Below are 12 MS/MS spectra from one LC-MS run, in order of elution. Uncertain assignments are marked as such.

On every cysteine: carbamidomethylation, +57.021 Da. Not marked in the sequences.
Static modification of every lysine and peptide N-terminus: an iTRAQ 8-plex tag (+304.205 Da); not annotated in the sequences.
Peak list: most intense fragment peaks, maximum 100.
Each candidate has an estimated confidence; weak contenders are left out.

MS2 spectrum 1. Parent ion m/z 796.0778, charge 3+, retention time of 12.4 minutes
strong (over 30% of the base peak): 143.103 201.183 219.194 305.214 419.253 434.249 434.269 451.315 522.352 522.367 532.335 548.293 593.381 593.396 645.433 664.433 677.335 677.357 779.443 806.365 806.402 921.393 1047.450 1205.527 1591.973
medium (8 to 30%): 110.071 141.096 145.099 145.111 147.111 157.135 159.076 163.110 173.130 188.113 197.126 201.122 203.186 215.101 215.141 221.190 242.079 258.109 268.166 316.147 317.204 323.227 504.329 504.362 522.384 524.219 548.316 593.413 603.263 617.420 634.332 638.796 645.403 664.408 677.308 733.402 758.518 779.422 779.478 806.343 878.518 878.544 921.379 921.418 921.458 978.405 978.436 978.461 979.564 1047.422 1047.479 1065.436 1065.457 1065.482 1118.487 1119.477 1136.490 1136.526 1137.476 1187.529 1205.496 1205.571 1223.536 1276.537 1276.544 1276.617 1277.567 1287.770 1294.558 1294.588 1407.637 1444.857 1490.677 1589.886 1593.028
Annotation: none made
Assignment: no peptide assigned

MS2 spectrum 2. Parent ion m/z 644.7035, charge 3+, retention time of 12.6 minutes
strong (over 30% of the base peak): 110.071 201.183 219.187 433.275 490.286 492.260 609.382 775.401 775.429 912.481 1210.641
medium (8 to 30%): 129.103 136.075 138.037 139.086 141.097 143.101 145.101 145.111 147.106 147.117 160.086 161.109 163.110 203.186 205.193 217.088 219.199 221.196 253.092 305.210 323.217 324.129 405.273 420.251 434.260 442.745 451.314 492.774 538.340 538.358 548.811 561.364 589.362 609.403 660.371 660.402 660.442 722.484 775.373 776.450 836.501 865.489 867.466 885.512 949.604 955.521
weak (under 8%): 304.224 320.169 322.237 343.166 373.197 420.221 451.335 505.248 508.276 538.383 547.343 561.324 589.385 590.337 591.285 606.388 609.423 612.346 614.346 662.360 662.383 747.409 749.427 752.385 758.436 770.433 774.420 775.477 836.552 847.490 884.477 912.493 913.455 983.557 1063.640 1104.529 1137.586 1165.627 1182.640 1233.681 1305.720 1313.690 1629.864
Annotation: {"y1 +K": 451.314, "y2 +S": 538.358, "y3 +A": 609.382, "y4 +L": 722.484, "y5 +N": 836.501, "y6 +I": 949.604, "b1 +Q": 433.275, "b2 +G": 490.286, "b3 +V": 589.362, "b4 +A": 660.402, "b5 +D": 775.429, "b6 +H": 912.481, "b7++ +A": 492.260, "b8++ +I": 548.811, "b9 +N": 1210.641, "b10++ +L": 662.360, "b10-H2O": 1305.720, "a1": 405.273, "a3": 561.364, "int(ADH)": 324.129, "imm H": 110.071, "tag ion": 305.210}
Assignment: QGVADHAINLASK 0.99
Formula: C70[13C]14H142N24[15N]2O25
Precursor error: -8.4 ppm
Bond coverage: 12 of 12

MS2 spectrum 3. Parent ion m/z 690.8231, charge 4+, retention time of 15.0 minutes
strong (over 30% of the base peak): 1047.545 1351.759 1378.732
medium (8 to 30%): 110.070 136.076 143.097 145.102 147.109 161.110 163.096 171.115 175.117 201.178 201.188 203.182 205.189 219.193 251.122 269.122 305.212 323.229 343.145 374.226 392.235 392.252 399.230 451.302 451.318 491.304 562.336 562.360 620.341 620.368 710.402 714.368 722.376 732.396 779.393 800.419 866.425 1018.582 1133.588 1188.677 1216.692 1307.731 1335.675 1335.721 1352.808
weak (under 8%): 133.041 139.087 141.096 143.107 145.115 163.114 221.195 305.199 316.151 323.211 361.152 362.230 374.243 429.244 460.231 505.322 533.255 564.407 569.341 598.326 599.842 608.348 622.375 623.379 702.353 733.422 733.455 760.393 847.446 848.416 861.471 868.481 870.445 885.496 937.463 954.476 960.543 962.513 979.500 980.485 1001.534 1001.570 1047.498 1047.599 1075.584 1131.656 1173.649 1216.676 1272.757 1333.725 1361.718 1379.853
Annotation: {"y1 +K": 451.318, "y4 +SGD": 710.402, "y5 +C": 870.445, "b1 +S": 392.252, "b2 +V": 491.304, "b3 +A": 562.360, "b4 +C": 722.376, "b5 +G": 779.393, "b6 +S": 866.425, "b7 +A": 937.463, "b6-H2O": 848.416, "imm C(cam)": 133.041, "tag ion": 305.212}
Assignment: SVACGSAQCSLFGSSSCSGDK 0.90
Formula: C97[13C]14H182N32[15N]2O41S3
Precursor error: -5.1 ppm
Bond coverage: 10 of 20

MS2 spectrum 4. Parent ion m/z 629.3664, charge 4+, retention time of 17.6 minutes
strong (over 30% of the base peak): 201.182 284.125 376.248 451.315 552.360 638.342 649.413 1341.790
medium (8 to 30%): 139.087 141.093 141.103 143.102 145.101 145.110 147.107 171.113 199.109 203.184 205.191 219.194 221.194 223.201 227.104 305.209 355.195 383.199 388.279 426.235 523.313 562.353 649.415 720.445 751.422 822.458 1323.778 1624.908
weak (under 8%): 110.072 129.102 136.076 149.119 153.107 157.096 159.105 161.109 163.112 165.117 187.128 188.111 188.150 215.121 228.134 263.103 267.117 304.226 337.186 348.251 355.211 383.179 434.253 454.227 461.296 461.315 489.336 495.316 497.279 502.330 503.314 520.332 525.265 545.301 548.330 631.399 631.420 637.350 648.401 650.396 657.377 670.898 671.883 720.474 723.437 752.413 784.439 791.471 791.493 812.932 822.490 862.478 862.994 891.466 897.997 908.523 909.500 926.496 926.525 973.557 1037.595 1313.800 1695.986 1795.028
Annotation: {"y1 +K": 451.315, "y2 +T": 552.360, "y3 +P": 649.415, "y4 +A": 720.445, "y5 +A": 791.493, "b1 +A": 376.248, "b2 +F": 523.313, "b3 +D": 638.342, "b4 +L": 751.422, "b5 +A": 822.458, "b6 +S": 909.500, "b7 +K": 1341.790, "b9++ +PE": 784.439, "b10 +G": 1624.908, "b11++ +V": 862.478, "b12 +A": 1795.028, "b12++": 897.997, "y3-H2O": 631.399, "b6-H2O": 891.466, "b7-H2O": 1323.778, "b14-NH3++": 973.557, "a1": 348.251, "a2": 495.316, "a7": 1313.800, "int(GVA)": 228.134, "int(PEGVA)": 454.227, "int(PEGVAA)": 525.265, "tag ion": 305.209}
Assignment: AFDLASKPEGVAAPTK 0.99
Formula: C93[13C]21H188N27[15N]3O32
Precursor error: -10.2 ppm
Bond coverage: 14 of 15

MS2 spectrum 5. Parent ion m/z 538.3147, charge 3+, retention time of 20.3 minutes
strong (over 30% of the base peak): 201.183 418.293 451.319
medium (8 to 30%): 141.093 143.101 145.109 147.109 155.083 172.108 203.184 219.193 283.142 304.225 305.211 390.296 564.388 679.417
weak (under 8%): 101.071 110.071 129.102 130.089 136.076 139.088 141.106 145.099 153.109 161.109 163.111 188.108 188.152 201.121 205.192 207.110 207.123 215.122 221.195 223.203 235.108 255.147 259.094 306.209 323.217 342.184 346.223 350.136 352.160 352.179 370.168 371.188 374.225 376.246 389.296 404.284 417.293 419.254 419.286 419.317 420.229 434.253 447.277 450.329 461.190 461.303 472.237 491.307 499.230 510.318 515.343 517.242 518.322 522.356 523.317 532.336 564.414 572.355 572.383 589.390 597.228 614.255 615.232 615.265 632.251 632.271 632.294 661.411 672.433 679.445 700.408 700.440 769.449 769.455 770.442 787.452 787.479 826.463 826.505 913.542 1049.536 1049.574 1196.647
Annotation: {"y1 +K": 451.319, "y2 +I": 564.414, "y3 +D": 679.417, "y4 +F": 826.505, "y5 +S": 913.542, "b1 +L": 418.293, "b2 +P": 515.343, "b3 +G": 572.383, "b4 +Q": 700.440, "b5 +S": 787.452, "b7 +FD": 1049.574, "y3-H2O": 661.411, "b5-H2O": 769.449, "b5-NH3": 770.442, "a1": 390.296, "a4": 672.433, "int(PGQ)": 283.142, "int(SFD)": 350.136, "int(PGQSF)": 517.242, "int(PGQSFD)": 632.271, "imm Q": 101.071}
Assignment: LPGQSFDIK 0.90
Formula: C60[13C]14H121N17[15N]2O20
Precursor error: -13.8 ppm
Bond coverage: 8 of 8

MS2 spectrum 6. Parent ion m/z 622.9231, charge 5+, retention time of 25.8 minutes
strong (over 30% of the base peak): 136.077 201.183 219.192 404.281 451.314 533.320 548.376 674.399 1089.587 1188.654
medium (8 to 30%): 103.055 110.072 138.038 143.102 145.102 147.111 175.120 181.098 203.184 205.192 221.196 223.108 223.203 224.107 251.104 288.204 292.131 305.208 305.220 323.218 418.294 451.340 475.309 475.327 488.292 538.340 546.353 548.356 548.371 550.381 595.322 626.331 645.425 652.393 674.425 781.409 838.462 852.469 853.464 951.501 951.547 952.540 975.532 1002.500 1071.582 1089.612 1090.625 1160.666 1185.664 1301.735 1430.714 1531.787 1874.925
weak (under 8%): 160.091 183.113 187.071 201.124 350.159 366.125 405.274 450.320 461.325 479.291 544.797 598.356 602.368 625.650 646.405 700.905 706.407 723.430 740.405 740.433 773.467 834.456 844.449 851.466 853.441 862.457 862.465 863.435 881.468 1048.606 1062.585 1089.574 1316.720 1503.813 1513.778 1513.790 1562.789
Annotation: {"y1 +K": 451.314, "y2 +P": 548.371, "y3 +P": 645.425, "y3++": 323.218, "b1 +L": 418.294, "b2 +D": 533.320, "b6": 1048.606, "b7 +H": 1185.664, "b8 +M": 1316.720, "b10 +NT": 1531.787, "b13 +LDD": 1874.925, "b13+++": 625.650, "b14++ +E": 1002.500, "y7-H2O": 1089.612, "y7-NH3": 1090.625, "y11-NH3": 1562.789, "y11-H2O++": 781.409, "b10-H2O": 1513.790, "imm H": 110.072, "imm Y": 136.077}
Assignment: LDYRPVHMNTLDDEVESFPPK 0.99
Formula: C125[13C]14H216N34[15N]2O42S
Precursor error: -6.8 ppm
Bond coverage: 11 of 20

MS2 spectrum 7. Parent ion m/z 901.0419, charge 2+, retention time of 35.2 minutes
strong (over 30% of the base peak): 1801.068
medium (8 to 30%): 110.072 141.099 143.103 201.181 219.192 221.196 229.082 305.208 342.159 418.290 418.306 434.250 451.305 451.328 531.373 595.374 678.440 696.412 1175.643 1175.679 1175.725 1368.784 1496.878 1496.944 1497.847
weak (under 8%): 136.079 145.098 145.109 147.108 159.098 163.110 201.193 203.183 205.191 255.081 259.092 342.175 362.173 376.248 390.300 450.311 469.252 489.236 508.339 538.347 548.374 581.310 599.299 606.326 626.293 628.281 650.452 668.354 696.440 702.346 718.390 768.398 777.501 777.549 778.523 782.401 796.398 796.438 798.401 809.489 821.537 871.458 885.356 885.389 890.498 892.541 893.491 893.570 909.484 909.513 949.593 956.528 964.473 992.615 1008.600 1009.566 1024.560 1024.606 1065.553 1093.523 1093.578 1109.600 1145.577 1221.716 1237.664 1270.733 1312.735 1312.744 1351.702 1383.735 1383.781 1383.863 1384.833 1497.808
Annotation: {"y1 +K": 451.305, "y2 +S": 538.347, "y4 +GT": 696.412, "y5 +I": 809.489, "y7 +SQ": 1024.606, "y9 +FV": 1270.733, "y10 +L": 1383.781, "b1 +I": 418.290, "b2 +L": 531.373, "b3 +F": 678.440, "b4 +V": 777.501, "b6 +SQ": 992.615, "a1": 390.300, "a3": 650.452, "precursor-NH3++": 892.541, "tag ion": 305.208}
Assignment: ILFVSQIGTSK 0.90
Formula: C69[13C]14H141N19[15N]2O22
Precursor error: -15.4 ppm
Bond coverage: 8 of 10

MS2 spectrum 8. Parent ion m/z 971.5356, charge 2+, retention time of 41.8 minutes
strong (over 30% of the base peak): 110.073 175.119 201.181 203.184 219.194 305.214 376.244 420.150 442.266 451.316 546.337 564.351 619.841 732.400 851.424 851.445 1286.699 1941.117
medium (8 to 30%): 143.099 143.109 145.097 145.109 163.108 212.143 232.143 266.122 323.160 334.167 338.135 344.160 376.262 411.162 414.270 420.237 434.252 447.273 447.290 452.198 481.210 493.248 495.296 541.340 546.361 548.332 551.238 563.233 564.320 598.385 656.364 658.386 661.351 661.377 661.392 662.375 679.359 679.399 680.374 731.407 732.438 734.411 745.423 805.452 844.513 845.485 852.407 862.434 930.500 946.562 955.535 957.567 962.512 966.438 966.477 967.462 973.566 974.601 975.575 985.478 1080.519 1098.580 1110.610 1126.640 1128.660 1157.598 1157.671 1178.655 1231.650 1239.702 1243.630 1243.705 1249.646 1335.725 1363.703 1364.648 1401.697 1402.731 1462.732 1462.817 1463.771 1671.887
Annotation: {"y1 +R": 175.119, "y2 +G": 232.143, "y6": 658.386, "y7 +S": 745.423, "y9 +LV": 957.567, "y11 +AE": 1157.671, "y12 +E": 1286.699, "y13 +D": 1401.697, "b1 +H": 442.266, "b2 +V": 541.340, "b3 +D": 656.364, "b6 +EAE": 985.478, "b7 +L": 1098.580, "y3-NH3": 344.160, "b6-H2O": 967.462, "a1": 414.270, "precursor-H2O++": 962.512, "imm H": 110.073, "tag ion": 305.214}
Assignment: HVDEAELVSALLEGR 0.99
Formula: C77[13C]7H140N23[15N]O28
Precursor error: +4.8 ppm
Bond coverage: 10 of 14

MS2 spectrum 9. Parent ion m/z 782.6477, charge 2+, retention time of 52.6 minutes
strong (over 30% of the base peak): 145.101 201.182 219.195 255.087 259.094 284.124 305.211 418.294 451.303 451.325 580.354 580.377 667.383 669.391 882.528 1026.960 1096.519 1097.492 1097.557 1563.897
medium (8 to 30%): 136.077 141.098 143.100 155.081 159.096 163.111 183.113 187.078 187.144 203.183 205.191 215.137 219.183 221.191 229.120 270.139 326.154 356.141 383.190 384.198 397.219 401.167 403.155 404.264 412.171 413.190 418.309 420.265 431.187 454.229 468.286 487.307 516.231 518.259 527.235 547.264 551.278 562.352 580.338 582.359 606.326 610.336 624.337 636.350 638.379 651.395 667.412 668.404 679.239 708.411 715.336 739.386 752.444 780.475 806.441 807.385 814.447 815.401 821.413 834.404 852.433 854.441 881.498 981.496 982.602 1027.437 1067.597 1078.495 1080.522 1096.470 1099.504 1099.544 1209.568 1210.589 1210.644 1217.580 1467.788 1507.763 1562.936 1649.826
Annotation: none made
Assignment: unassigned

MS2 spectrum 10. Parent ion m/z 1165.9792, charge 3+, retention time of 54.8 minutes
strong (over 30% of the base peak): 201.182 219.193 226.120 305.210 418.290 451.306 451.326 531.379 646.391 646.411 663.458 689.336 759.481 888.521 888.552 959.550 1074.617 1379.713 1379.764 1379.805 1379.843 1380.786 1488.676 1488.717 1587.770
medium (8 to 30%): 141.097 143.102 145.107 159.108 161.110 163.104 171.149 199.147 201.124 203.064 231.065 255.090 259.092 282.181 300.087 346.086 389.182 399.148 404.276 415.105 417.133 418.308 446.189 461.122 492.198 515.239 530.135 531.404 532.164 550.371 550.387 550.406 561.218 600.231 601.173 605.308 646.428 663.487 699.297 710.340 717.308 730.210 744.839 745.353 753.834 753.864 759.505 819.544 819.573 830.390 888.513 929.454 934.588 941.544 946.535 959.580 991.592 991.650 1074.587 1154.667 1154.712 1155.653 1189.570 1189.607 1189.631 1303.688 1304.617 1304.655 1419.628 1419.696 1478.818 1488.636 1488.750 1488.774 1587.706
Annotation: {"y1 +K": 451.326, "y2 +V": 550.387, "y3 +I": 663.458, "y5 +GV": 819.573, "y6 +D": 934.588, "y7 +G": 991.592, "y8 +Y": 1154.667, "y10 +PQ": 1379.764, "b1 +L": 418.290, "b2 +I": 531.379, "b3 +D": 646.411, "b4 +L": 759.481, "b5 +E": 888.521, "b6 +A": 959.580, "b7 +D": 1074.587, "b8 +D": 1189.631, "b9 +D": 1304.655, "b10 +D": 1419.696, "b6-H2O": 941.544, "b11-H2O": 1488.717, "b12-H2O": 1587.770, "int(DDD)": 346.086, "int(PQY)": 389.182, "tag ion": 305.210}
Assignment: LIDLEADDDDSVVVTLVPQYGDGVIVK 0.99
Formula: C142[13C]14H255N35[15N]2O52
Precursor error: +8.6 ppm
Bond coverage: 18 of 26

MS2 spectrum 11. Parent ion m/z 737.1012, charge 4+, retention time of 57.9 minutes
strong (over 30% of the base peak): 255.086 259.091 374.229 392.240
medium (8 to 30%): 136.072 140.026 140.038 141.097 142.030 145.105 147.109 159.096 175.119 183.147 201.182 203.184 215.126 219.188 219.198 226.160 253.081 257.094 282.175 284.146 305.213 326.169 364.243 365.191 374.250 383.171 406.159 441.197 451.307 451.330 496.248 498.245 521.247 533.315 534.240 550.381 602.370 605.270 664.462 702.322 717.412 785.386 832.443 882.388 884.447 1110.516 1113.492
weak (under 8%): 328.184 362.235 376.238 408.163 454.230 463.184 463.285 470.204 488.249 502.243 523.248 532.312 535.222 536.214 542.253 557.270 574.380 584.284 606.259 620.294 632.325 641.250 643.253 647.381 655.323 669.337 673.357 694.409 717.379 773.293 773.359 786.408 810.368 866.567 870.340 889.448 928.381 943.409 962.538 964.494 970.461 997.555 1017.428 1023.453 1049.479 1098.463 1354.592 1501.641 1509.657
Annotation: none made
Assignment: no peptide assigned

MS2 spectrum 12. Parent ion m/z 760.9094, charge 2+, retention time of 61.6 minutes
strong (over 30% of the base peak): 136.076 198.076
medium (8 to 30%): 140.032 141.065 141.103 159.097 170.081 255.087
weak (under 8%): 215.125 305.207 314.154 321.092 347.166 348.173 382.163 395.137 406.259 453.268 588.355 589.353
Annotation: none made
Assignment: no reliable match

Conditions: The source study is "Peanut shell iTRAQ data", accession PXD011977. The sample originates from Arachis hypogaea. Sample conditions: run type: fraction series; material: shell; extract: high-pH reversed-phase peptide fraction; itraq channels: mixed treatment conditions. Digestion was done with trypsin. Measurements were performed with TripleTOF 5600 as the instrument.